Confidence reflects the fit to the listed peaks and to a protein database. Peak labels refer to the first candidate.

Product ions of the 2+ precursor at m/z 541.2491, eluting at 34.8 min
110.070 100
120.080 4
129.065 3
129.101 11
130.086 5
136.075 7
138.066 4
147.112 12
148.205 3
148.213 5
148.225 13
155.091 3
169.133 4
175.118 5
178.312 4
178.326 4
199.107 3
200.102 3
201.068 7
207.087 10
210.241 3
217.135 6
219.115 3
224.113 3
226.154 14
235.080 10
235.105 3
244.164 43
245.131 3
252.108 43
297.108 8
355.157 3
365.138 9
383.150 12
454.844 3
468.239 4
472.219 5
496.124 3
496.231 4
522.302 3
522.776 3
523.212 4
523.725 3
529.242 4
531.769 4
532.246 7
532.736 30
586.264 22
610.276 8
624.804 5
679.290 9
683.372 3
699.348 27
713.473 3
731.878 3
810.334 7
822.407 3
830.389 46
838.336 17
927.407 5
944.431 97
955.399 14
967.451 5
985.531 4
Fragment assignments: 147.112 is y1, 244.164 is y2, 472.219 is y3, 529.242 is y4, 586.264 is y5, 699.348 is y6, 830.389 is y7, 944.431 is y8, 252.108 is b2, 383.150 is b3, 496.231 is b4, 610.276 is b6, 838.336 is b7, 129.101 is y1-H2O, 130.086 is y1-NH3, 226.154 is y2-H2O, 927.407 is y8-NH3, 235.080 is b2-NH3, 365.138 is b3-H2O, 224.113 is a2, 355.157 is a3, 468.239 is a4, 810.334 is a7, 532.246 is parent-H2O 2+, 532.736 is parent-NH3 2+, 217.135 is ML-CO internal, 245.131 is ML internal, 110.070 is H immonium
Interpretation: HNMLGGC[+125.0477]PK
Estimated confidence: secure, 99%
Modifications: N-ethylmaleimide on C7; Elemental formula: C45H72N14O13S2; Error: -0.8 ppm; Bond coverage: 8 of 8; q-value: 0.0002; Protein match: Glutathione S-transferase class-mu 26 kDa isozyme (P08515); Location: 79-87; Protein's organism: Schistosoma japonicum; Precursor neutral mass: 1080.484 Da; Residues the ladder does not order: none

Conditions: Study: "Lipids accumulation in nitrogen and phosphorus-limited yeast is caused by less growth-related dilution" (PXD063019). Species in the dataset: Yarrowia lipolytica and Rhodotorula toruloides. Experimental condition: strain: IFO0880; material: cells; method: label-free data-dependent acquisition, Orbitrap Fusion Lumos. Peptides were produced with trypsin as the protease. Ions fragmented via HCD.